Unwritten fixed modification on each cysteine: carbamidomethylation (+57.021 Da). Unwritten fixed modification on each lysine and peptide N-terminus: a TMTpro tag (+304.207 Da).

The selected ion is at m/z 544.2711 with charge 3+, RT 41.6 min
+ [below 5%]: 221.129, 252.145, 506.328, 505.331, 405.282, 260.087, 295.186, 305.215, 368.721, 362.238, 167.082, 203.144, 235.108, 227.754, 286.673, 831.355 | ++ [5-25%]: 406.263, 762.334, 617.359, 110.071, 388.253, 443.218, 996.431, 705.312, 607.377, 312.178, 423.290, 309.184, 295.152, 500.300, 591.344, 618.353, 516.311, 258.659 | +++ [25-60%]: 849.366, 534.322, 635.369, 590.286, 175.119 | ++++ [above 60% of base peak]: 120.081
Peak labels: 175.119 y1, 312.178 y2, 443.218 y3, 590.286 y4, 705.312 y5, 762.334 y6, 849.366 y7, 996.431 y8, 406.263 b1, 534.322 b2, 635.369 b3, 295.152 y2-NH3, 831.355 y7-H2O, 516.311 b2-H2O, 617.359 b3-H2O, 506.328 a2, 607.377 a3, 235.108 int FS, 260.087 int SGD, 110.071 immonium H, 120.081 immonium F, 305.215 whole tag
Candidates, best first:
1. TQTFSGDFMHR - near certain
Chemical formula: C65[13C]7H108N18[15N]2O21S | Bonds covered: 10 of 10 | Protein's organism: Homo sapiens | Observed mass: 1629.791 Da | Order taken from the database: none

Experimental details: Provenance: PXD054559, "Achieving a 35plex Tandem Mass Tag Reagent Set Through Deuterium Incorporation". Biological source: Homo sapiens. Conditions of this sample: material: cells. Proteolysis was carried out with trypsin. Fragmentation used: HCD.